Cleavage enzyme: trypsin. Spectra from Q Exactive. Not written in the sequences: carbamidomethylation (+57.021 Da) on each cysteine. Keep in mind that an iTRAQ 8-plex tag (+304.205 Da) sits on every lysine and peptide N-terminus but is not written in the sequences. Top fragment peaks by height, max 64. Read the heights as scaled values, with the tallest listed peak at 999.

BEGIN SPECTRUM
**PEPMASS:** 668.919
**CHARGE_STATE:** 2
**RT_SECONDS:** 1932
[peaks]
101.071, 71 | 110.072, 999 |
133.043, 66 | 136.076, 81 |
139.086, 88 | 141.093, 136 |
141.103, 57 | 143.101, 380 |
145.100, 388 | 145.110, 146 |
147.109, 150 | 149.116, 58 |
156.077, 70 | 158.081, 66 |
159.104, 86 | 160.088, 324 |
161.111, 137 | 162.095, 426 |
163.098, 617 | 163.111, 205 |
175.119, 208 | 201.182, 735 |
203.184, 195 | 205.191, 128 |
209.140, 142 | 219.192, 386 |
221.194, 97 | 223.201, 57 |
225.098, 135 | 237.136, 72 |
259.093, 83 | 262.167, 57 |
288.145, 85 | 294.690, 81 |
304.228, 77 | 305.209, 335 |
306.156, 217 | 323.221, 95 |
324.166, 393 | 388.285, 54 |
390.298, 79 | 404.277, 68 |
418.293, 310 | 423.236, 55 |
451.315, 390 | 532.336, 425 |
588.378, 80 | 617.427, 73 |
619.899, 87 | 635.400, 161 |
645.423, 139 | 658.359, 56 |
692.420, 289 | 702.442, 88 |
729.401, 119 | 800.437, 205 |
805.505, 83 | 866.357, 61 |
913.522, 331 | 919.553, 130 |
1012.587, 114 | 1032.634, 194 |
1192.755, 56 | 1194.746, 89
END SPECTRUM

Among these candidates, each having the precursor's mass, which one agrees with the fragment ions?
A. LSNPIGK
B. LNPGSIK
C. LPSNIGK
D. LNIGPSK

Option D. Totals of matched b and y ions: 3 for A, 5 for B, 3 for C and 9 for D.

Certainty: very high, 99%
Marked peaks: b2 at 532.336, y1 at 451.315, whole tag at 305.209, b1 at 418.293, y4 at 692.420, y3 at 635.400, b3 at 645.423, y6 at 919.553, b4 at 702.442, y5 at 805.505, a1 at 390.298, a3 at 617.427